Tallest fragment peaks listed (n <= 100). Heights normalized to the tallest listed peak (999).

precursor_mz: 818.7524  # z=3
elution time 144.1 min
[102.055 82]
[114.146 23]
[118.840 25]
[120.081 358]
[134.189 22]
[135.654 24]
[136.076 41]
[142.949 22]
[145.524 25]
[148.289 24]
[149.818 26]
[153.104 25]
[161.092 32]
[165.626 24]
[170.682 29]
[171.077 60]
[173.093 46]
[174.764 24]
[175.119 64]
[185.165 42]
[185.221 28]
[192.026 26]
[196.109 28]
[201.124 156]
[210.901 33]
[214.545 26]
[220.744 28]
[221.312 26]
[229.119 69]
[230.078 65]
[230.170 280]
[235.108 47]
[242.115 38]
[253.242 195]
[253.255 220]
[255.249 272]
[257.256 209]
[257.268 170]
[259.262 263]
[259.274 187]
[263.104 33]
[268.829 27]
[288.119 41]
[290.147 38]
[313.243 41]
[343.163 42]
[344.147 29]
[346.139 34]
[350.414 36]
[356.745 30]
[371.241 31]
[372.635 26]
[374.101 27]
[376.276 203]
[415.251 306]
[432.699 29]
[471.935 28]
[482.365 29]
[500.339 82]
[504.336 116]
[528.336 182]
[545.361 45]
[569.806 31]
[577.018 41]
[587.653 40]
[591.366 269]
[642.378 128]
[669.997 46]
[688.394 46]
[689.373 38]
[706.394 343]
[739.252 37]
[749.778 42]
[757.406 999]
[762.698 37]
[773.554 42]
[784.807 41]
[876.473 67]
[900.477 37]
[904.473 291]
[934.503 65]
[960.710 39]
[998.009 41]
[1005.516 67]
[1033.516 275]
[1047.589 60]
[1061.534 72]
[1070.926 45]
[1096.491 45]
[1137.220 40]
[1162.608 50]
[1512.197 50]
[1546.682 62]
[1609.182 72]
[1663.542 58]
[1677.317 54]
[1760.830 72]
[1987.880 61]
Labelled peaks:
m/z 376.276: y1 +K(tmt)
m/z 504.336: y2 +Q
m/z 591.366: y3 +S
m/z 706.394: y4 +N(deam)
m/z 934.503: y6 +DI
m/z 1047.589: y7 +I
m/z 1162.608: y8 +D
m/z 415.251: b2 +(tmt)-GQ
m/z 528.336: b3 +L
m/z 642.378: b4 +N
m/z 757.406: b5 +D
m/z 904.473: b6 +F
m/z 1033.516: b7 +E
m/z 689.373: y4-NH3
m/z 500.339: a3
m/z 876.473: a6
m/z 1005.516: a7
m/z 173.093: internal-TA
m/z 201.124: internal-DI-CO
m/z 229.119: internal-DI
m/z 230.078: internal-ND
m/z 235.108: internal-DF-CO
m/z 263.104: internal-DF
m/z 288.119: internal-TAD
m/z 343.163: internal-LND
m/z 344.147: internal-DID
m/z 102.055: immonium E
m/z 120.081: immonium F
m/z 230.170: intact tag
Candidates:
1. (tmt)-GQLNDFESTADIDIN(deam)SQK(tmt) 99%
Modifications: a TMT 6/10/11-plex tag on the N-terminus, deamidation on N15 and a TMT 6/10/11-plex tag on K18
Elemental formula: C99[13C]8H170N24[15N]2O39
Bond coverage: 13 of 17
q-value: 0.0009
Precursor neutral mass: 2453.235 Da

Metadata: The sample comes from Mytilus galloprovincialis. Peptides were generated by digestion with trypsin. For these measurements the instrument was LTQ Orbitrap Elite.